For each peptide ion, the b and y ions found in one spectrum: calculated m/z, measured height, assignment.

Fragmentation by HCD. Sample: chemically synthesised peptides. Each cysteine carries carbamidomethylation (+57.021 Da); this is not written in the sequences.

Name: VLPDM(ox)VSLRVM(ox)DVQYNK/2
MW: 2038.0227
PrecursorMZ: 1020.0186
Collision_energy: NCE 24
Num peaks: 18
147.113 2 y1
213.160 6 b2
261.156 16 y2
424.219 20 y3
552.278 16 y4
651.346 43 y5
766.373 5 y6
807.903 26 y13^2
889.944 8 b15^2
913.942 100 y15^2
946.966 10 b16^2
970.484 5 y16^2
1012.477 17 y8
1368.694 7 y11
1388.691 20 b12
1487.760 16 b13
1615.818 13 b14
1778.882 5 b15

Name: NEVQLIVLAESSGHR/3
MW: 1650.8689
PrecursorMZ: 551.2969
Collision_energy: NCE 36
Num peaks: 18
175.119 42 y1
244.093 58 b2
312.178 5 y2
343.161 28 b3
369.199 13 y3
372.175 8 y7^2
428.717 4 y8^2
456.231 16 y4
471.220 9 b4
543.263 62 y5
584.304 24 b5
672.306 54 y6
697.388 10 b6
743.343 100 y7
856.427 82 y8
955.496 61 y9
1068.580 21 y10
1181.664 14 y11

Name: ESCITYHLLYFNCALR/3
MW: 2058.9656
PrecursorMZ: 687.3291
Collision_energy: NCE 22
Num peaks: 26
175.119 3 y1
217.082 7 b2
288.203 2 y2
317.160 3 y5^2
359.240 7 y3
377.113 6 b3
390.695 16 y6^2
502.729 7 b8^2
519.271 13 y4
528.768 2 y8^2
559.271 11 b9^2
633.314 36 y5
640.803 8 b10^2
653.840 11 y10^2
735.372 26 y11^2
780.382 51 y6
785.895 100 y12^2
842.437 32 y13^2
922.453 31 y14^2
943.434 60 b15^2
943.445 60 y7
965.969 5 y15^2
1004.451 3 b8
1056.530 8 y8
1117.535 7 b9
1169.614 3 y9